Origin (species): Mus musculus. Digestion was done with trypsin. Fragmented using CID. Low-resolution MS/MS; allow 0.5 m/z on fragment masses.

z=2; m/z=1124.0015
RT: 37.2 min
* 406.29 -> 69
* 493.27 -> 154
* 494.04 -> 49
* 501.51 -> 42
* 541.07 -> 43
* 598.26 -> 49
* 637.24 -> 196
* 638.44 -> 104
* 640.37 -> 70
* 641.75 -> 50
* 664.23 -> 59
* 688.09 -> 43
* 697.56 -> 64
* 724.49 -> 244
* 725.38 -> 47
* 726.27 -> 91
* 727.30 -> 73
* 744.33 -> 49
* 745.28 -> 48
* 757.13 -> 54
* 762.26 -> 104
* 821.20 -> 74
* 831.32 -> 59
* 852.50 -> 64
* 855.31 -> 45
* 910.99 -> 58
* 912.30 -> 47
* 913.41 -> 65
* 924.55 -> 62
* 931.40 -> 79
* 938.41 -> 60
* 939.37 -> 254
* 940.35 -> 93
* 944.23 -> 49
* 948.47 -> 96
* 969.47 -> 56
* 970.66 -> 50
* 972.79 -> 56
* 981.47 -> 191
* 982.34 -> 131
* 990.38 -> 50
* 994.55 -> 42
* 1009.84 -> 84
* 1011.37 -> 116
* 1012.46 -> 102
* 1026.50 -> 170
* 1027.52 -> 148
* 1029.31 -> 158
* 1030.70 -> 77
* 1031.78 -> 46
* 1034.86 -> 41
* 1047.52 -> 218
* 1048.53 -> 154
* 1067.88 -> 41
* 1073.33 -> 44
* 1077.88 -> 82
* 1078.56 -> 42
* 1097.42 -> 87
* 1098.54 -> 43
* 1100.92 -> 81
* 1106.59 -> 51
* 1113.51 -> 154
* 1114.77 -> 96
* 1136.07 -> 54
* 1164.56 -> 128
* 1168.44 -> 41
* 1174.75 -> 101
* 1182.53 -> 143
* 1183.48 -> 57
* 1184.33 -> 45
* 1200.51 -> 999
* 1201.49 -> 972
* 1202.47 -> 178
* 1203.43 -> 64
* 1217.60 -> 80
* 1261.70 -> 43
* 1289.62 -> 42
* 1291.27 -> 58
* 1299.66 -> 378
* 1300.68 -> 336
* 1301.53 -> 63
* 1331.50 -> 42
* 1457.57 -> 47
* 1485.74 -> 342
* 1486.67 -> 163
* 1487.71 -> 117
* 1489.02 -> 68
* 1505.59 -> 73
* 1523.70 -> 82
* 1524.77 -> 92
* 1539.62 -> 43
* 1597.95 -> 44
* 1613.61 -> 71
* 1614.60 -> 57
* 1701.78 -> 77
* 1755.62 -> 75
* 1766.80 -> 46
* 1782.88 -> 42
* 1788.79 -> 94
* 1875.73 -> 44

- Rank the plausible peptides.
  {"WVSSSSQWVSSSSQSGSSGSSR": "99%"}

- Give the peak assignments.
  [(406.29, "y4+"), (493.27, "y5+"), (637.24, "y7+"), (724.49, "y8+"), (852.50, "y9+"), (939.37, "y10+"), (1026.50, "y11+"), (1113.51, "y12+"), (1200.51, "y13+"), (1299.66, "y14+"), (1485.74, "y15+"), (981.47, "y20++"), (762.26, "b7+"), (948.47, "b8+"), (1047.52, "b9+"), (1523.70, "b14+"), (1182.53, "y13-H2O+"), (744.33, "b7-H2O+"), (931.40, "b8-NH3+"), (1106.59, "a10+"), (638.44, "y7+ 13C"), (725.38, "y8+ 13C"), (940.35, "y10+ 13C"), (1048.53, "b9+ 13C"), (1300.68, "y14+ 13C"), (1486.67, "y15+ 13C"), (1524.77, "b14+ 13C")]

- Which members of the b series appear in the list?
  b7, b8, b9 and b14.

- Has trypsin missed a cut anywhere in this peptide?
  There are none.

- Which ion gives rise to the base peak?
  Peak m/z 1200.51 -> y13+: the last 13 residues (SSSSQSGSSGSSR), charge 1+.

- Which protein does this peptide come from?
  Corneodesmosin (Cdsn, Q7TPC1), residues 188 to 209.